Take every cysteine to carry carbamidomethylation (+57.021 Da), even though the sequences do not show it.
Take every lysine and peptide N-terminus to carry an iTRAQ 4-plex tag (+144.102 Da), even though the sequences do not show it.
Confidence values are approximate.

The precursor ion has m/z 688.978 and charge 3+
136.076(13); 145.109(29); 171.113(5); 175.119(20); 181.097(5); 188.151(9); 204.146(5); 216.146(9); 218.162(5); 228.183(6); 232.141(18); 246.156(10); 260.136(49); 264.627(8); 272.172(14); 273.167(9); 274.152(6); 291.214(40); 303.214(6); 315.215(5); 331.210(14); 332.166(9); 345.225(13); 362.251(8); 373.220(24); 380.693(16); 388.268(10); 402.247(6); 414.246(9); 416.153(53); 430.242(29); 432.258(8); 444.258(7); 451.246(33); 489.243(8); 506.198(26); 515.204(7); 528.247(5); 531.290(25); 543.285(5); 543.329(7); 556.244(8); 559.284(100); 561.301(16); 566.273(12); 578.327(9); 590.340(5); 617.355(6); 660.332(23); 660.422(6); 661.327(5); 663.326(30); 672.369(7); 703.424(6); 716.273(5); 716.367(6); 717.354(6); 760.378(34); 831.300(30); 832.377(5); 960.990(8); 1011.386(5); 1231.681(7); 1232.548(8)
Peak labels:
y1 +K: 291.214
y2 +C: 451.246
y3 +D: 566.273
y4 +P: 663.326
y4^2+: 332.166
y5 +P: 760.378
y5^2+: 380.693
b3 +NCH: 556.244
b4 +C: 716.273
b5 +D: 831.300
b5^2+: 416.153
b7^2+ +PT: 515.204
b7-H2O: 1011.386
b7-H2O^2+: 506.198
a3: 528.247
imm. Y: 136.076
intact tag: 145.109
Peptide matches:
1. NCHCDPTYLPPDCK, 99%
Theoretical neutral mass: 2063.9107 Da
Cleavages seen: 9 of 13
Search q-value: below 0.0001
Protein: Disintegrin and metalloproteinase domain-containing protein 2 (Adam2, Q60718)
Taxon: Mus musculus
Observed mass: 2063.912 Da
Order not shown by the fragments: N1-H3, P6-T7, Y8-L9

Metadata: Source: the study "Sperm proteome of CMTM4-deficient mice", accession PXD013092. The sample was prepared from Mus musculus. Sample conditions: material: sperm; itraq mix: Cmtm4 knockout and wild type. Enzyme used for proteolysis: trypsin. MS used: Q Exactive.